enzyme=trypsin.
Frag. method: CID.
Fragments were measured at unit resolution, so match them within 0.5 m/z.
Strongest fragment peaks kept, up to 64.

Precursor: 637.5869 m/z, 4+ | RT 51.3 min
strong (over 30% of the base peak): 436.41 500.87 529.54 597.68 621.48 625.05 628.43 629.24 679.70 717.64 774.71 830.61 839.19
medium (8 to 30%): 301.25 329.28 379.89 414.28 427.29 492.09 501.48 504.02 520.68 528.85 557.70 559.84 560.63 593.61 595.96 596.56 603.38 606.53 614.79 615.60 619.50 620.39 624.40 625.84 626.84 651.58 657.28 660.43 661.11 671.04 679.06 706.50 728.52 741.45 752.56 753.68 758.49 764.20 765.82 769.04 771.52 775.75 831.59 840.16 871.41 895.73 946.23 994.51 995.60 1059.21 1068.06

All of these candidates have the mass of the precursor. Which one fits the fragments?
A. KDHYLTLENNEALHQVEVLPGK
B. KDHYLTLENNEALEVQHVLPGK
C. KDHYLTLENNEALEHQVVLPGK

A, peptide KDHYLTLENNEALHQVEVLPGK.

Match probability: 0.99
What each peak is: 301.25 [y3], 414.28 [y4], 741.45 [y7], 504.02 [y9²⁺], 595.96 [y11²⁺], 660.43 [y12²⁺], 717.64 [y13²⁺], 774.71 [y14²⁺], 839.19 [y15²⁺], 895.73 [y16²⁺], 597.68 [y16³⁺], 946.23 [y17²⁺], 657.28 [b5], 329.28 [b5²⁺], 758.49 [b6], 379.89 [b6²⁺], 871.41 [b7], 436.41 [b7²⁺], 500.87 [b8²⁺], 614.79 [b10²⁺], 679.70 [b11²⁺], 771.52 [b13²⁺], 624.40 [y6-H2O]